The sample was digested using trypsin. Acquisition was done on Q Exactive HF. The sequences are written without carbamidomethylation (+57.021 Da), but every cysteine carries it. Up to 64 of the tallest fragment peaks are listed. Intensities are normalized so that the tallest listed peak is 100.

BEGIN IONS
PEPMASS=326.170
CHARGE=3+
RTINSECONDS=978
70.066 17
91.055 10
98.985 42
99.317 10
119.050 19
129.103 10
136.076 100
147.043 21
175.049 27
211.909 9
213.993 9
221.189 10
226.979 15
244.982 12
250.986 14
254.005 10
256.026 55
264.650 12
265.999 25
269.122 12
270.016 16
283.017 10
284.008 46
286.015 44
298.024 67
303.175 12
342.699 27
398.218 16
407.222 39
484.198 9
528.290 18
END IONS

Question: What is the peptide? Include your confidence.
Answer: YERPQAGR (99%)

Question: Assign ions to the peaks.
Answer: {"136.08": "imm(Y)", "407.22": "y7^2", "342.70": "y6^2", "528.29": "y5", "70.07": "imm(P)", "398.22": "y7-18^2", "303.18": "y3", "264.65": "y5^2"}

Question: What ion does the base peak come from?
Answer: The peak at m/z 136.076 is the ion imm(Y), which here means the immonium ion of tyrosine.

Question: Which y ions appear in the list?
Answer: y3, y5, y6 and y7.

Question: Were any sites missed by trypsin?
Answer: Zero.

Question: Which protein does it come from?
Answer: Histidine--tRNA ligase (hisS, Q04I50, Streptococcus pneumoniae), residues 115 to 122.